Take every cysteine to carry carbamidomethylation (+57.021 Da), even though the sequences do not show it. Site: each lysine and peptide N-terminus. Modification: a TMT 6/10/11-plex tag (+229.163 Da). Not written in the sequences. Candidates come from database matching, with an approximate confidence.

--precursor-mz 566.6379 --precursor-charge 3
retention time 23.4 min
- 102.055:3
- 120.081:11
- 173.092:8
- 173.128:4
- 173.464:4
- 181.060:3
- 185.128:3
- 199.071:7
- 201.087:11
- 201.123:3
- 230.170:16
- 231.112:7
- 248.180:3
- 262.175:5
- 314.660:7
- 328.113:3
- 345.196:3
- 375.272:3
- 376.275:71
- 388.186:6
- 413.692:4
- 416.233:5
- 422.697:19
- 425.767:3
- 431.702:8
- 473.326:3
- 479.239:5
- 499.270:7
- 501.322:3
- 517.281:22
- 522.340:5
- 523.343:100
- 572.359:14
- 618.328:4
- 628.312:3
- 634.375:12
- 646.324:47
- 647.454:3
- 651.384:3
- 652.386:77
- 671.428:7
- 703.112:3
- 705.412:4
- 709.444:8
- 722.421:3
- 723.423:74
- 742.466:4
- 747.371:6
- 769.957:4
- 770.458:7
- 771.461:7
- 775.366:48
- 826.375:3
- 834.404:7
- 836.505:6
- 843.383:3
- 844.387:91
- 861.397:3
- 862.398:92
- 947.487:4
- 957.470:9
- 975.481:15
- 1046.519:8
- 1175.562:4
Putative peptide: DATEESLAEFK
Confidence in the match: near certain, 99%
Molecular formula: C69[13C]8H122N14[15N]2O26
Calculated monoisotopic mass: 1696.8925 Da
Precursor mass error: -0.4 ppm
Matched intensity: 83%
Bonds covered: 10 of 10
Species: Chaetomium thermophilum
Stretches of unproven order: none
Assignments: 523.343 (y2) | 862.398 (b6) | 844.387 (b6-H2O) | 652.386 (y3) | 723.423 (y4) | 376.275 (y1) | 775.366 (b5) | 646.324 (b4) | 517.281 (b3) | 230.170 (tag ion) | 975.481 (b7) | 634.375 (y3-H2O) | 201.087 (AE internal) | 120.081 (F immonium) | 957.470 (b7-H2O) | 1046.519 (b8) | 173.092 (AT internal) | 499.270 (b3-H2O) | 834.404 (a6) | 747.371 (a5) | 836.505 (y5) | 416.233 (b2) | 262.175 (y2^2+) | 705.412 (y4-H2O) | 947.487 (a7) | 618.328 (a4) | 1175.562 (b9) | 173.128 (SL-CO internal) | 345.196 (b1) | 201.123 (SL internal) | 628.312 (b4-H2O) | 102.055 (E immonium) | 185.128 (LA internal)

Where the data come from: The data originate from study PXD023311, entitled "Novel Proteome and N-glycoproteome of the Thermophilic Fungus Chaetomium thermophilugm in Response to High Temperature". The sample comes from Thermochaetoides thermophila. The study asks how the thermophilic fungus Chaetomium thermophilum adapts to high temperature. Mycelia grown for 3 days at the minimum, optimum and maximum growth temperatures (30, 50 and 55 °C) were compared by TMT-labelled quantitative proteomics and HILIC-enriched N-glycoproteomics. Sample conditions: strain: CGMCC 3.17990; material: mycelium; medium: CCM medium; time: 3 days growth; temperature: 30, 50 and 55 °C mixed in one TMT set; fraction: 2. The enzyme used for digestion was trypsin. Fragment spectra were generated by HCD and measured on Q Exactive Plus.